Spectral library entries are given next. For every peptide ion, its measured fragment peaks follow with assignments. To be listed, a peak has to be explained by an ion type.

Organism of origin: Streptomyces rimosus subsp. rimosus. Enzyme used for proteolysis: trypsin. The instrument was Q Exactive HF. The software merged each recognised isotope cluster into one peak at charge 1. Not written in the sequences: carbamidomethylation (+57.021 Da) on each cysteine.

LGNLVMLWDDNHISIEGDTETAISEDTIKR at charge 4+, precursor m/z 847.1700
285.1567/0.912 b3
344.2010/0.087 int. LVM
370.2459/0.335 a4
384.2246/0.116 int. GNLV
398.2406/0.242 b4
480.2837/0.095 b5-17
497.3097/0.106 b5
517.3486/0.176 y4
611.3240/0.094 b6-17
632.3762/0.183 y5
761.4198/0.255 y6
961.5363/1.000 y8
1032.5720/0.568 y9
1133.6206/0.721 y10
1262.6632/0.190 y11
1363.7119/0.174 y12
1535.7565/0.202 y14
1664.7996/0.092 y15
1864.9166/0.264 y17
2459.1592/0.255 y22
2627.2173/0.127 y23-18
2645.2419/0.196 y23
2758.3262/0.185 y24
Confidence in the match: 99%